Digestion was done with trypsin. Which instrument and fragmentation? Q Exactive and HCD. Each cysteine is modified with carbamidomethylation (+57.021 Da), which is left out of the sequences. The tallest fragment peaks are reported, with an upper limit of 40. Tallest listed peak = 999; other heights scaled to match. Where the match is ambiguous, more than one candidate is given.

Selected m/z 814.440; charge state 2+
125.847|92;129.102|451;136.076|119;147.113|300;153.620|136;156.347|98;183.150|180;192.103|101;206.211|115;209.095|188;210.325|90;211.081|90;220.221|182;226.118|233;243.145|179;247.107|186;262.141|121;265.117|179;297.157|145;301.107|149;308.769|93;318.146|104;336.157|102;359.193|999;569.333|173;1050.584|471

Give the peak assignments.
359.193 = y(3) | 1050.584 = y(10) | 129.102 = y(1)-H2O | 147.113 = y(1) | 247.107 = b(2)-H2O | 243.145 = int. NK | 265.117 = b(2) | 569.333 = y(5) | 262.141 = y(2) | 136.076 = imm(Y) | 318.146 = b(3)-H2O | 336.157 = b(3)

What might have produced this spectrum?
YTANKPIEAAPIPDK [0.99]

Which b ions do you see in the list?
b2 and b3.

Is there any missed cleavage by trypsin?
No, none.

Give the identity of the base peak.
m/z 359.193 is due to y(3), that is, the last 3 residues (PDK), charge 1+.

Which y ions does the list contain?
y1, y2, y3, y5 and y10.